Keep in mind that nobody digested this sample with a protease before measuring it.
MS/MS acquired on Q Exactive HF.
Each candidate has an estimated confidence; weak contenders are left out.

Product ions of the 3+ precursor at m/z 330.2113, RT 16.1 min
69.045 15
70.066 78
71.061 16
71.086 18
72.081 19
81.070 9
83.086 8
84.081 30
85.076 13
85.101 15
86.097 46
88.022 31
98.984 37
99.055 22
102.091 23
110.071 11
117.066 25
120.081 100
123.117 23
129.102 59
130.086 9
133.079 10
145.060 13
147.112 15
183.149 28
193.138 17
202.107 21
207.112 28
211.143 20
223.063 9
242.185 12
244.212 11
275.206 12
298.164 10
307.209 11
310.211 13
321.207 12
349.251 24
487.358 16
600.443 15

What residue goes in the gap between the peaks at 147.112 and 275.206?
It works out to 128.094, which fits lysine (K) (residue mass 128.095).

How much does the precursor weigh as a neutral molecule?
The calculation (m/z − 1.00728) × 3 returns 987.612 Da.

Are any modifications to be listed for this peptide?
Modifications to report: none.

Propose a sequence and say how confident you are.
  GSFPLVLKK | 99%

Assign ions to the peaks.
120.081 -> immonium F | 70.066 -> immonium P | 129.102 -> y1-H2O+ | 86.097 -> immonium L/I | 84.081 -> immonium K-NH3 | 183.149 -> internal-PL-CO | 117.066 -> a2+ | 349.251 -> y6++ | 211.143 -> internal-PL | 72.081 -> immonium V | 487.358 -> y4+ | 147.112 -> y1+ | 600.443 -> y5+ | 145.060 -> b2+ | 310.211 -> internal-PLV | 275.206 -> y2+ | 242.185 -> internal-LK | 130.086 -> y1-NH3+

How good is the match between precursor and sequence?
Theoretical m/z = 330.2112, thus error = +0.4 ppm.